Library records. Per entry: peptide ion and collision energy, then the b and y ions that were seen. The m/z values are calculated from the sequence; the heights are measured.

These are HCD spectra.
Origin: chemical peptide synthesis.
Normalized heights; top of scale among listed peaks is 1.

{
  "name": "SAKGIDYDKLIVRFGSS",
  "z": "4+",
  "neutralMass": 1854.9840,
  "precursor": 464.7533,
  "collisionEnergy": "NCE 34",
  "mz": [106.050, 159.076, 193.082, 286.656, 287.171, 344.193, 397.172, 425.701, 457.277, 487.280, 489.748, 503.806, 546.290, 553.273, 555.310, 561.319, 566.646, 572.304, 584.321, 602.832, 642.851, 652.341, 700.364, 735.367, 765.425, 785.417, 850.394, 878.509, 978.489, 1006.604],
  "intensity": [1.00, 0.26, 0.16, 0.07, 0.06, 0.29, 0.02, 0.05, 0.30, 0.15, 0.02, 0.06, 0.25, 0.36, 0.17, 0.08, 0.02, 0.46, 0.07, 0.06, 0.07, 0.44, 0.05, 0.08, 0.31, 0.05, 0.23, 0.18, 0.07, 0.03],
  "label": ["y_1", "b_2", "y_2", "b_6++", "b_3", "b_4", "y_4", "b_8++", "b_5", "b_13+++", "b_9++", "y_9++", "b_10++", "y_5", "b_15+++", "y_10++", "y_15+++", "b_6", "b_16+++", "b_11++", "y_11++", "y_6", "y_12++", "b_7", "y_7", "y_14++", "b_8", "y_8", "b_9", "y_9"]
}

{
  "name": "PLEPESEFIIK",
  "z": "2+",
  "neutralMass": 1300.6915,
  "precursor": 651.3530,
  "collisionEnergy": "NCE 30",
  "mz": [147.113, 211.144, 260.197, 340.187, 373.281, 481.763, 520.349, 649.392, 736.424, 782.357, 865.467, 929.425, 962.519, 1042.509, 1091.562, 1204.646],
  "intensity": [0.14, 0.62, 0.07, 0.48, 0.03, 0.12, 0.04, 0.04, 0.07, 0.03, 0.04, 0.06, 1.00, 0.03, 0.33, 0.11],
  "label": ["y_1", "b_2", "y_2", "b_3", "y_3", "y_8++", "y_4", "y_5", "y_6", "b_7", "y_7", "b_8", "y_8", "b_9", "y_9", "y_10"]
}

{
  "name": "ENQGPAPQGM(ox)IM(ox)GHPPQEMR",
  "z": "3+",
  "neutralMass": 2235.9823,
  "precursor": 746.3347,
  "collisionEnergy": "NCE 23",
  "mz": [372.151, 429.173, 708.315, 820.871, 856.389, 904.916, 933.426],
  "intensity": [0.08, 0.08, 0.12, 1.00, 0.04, 0.50, 0.42],
  "label": ["b_3", "b_4", "y_12++", "y_14++", "y_15++", "y_16++", "y_17++"]
}

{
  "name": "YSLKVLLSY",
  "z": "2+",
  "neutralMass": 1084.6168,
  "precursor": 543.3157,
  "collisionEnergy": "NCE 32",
  "mz": [182.081, 251.103, 269.113, 364.187, 492.282, 591.350, 704.434, 722.445, 817.518, 835.529, 904.550, 922.561],
  "intensity": [1.00, 0.22, 0.78, 0.05, 0.08, 0.17, 0.36, 0.07, 0.25, 0.14, 0.15, 0.11],
  "label": ["y_1", "b_2", "y_2", "b_3", "b_4", "b_5", "b_6", "y_6", "b_7", "y_7", "b_8", "y_8"]
}

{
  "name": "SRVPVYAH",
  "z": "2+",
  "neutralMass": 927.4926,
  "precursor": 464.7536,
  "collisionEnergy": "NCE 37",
  "mz": [156.077, 220.634, 227.114, 244.140, 343.209, 390.177, 539.330, 586.298, 702.393, 773.430],
  "intensity": [1.00, 0.02, 0.40, 0.13, 0.13, 0.04, 0.24, 0.03, 0.22, 0.10],
  "label": ["y_1", "b_4++", "y_2", "b_2", "b_3", "y_3", "b_5", "y_5", "b_6", "b_7"]
}

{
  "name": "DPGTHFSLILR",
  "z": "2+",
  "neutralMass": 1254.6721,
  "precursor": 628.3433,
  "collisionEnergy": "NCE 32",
  "mz": [175.119, 213.087, 270.108, 288.203, 371.156, 401.287, 443.269, 493.793, 508.215, 514.371, 522.303, 570.830, 601.403, 748.472, 885.531, 986.578, 1043.600],
  "intensity": [0.09, 0.03, 0.02, 0.04, 0.03, 0.03, 0.19, 0.07, 0.01, 0.02, 0.11, 1.00, 0.17, 0.25, 0.12, 0.04, 0.05],
  "label": ["y_1", "b_2", "b_3", "y_2", "b_4", "y_3", "y_7++", "y_8++", "b_5", "y_4", "y_9++", "y_10++", "y_5", "y_6", "y_7", "y_8", "y_9"]
}

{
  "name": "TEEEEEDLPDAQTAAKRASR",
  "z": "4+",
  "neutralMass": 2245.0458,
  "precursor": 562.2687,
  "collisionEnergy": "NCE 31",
  "mz": [175.119, 231.098, 360.140, 424.565, 430.757, 462.260, 489.183, 494.786, 530.305, 587.818, 618.225, 636.344, 692.886, 747.268, 750.400, 814.921, 862.295, 879.442],
  "intensity": [0.03, 0.10, 0.03, 0.44, 0.04, 0.02, 0.04, 0.06, 0.25, 0.27, 0.04, 1.00, 0.05, 0.03, 0.07, 0.02, 0.11, 0.02],
  "label": ["y_1", "b_2", "b_3", "y_12+++", "y_8++", "y_13+++", "b_4", "y_9++", "y_10++", "y_11++", "b_5", "y_12++", "y_13++", "b_6", "y_14++", "y_15++", "b_7", "y_16++"]
}

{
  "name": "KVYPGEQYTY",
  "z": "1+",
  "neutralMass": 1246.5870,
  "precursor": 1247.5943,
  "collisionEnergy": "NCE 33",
  "mz": [283.129, 391.234, 446.192, 488.287, 545.308, 574.251, 674.351, 802.409, 857.368, 965.473, 1020.431, 1066.520],
  "intensity": [0.03, 0.09, 0.01, 0.02, 0.03, 0.04, 0.15, 0.14, 1.00, 0.12, 0.35, 0.08],
  "label": ["y_2", "b_3", "y_3", "b_4", "b_5", "y_4", "b_6", "b_7", "y_7", "b_8", "y_8", "b_9"]
}

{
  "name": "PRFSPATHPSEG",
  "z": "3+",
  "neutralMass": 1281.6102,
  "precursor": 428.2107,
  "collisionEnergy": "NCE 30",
  "mz": [201.118, 244.634, 254.161, 293.161, 314.140, 389.167, 398.185, 401.230, 447.733, 488.262, 539.775, 604.296, 627.273, 656.352, 698.310, 757.399, 795.363, 894.458],
  "intensity": [0.07, 0.25, 0.23, 0.21, 0.13, 0.29, 0.03, 0.11, 0.29, 1.00, 0.26, 0.08, 0.12, 0.08, 0.11, 0.34, 0.08, 0.20],
  "label": ["b_3++", "b_4++", "b_2", "b_5++", "y_6++", "y_4", "y_8++", "b_3", "b_8++", "b_4", "b_10++", "b_11++", "y_6", "b_6", "y_7", "b_7", "y_8", "b_8"]
}

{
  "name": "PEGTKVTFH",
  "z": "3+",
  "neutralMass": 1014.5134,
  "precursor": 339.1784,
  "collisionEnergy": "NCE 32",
  "mz": [156.077, 227.103, 257.137, 284.124, 303.145, 316.182, 385.172, 395.216, 404.193, 503.261, 513.267, 631.356],
  "intensity": [1.00, 0.14, 0.02, 0.13, 0.20, 0.02, 0.05, 0.01, 0.18, 0.10, 0.02, 0.02],
  "label": ["y_1", "b_2", "b_5++", "b_3", "y_2", "y_5++", "b_4", "y_7++", "y_3", "y_4", "b_5", "y_5"]
}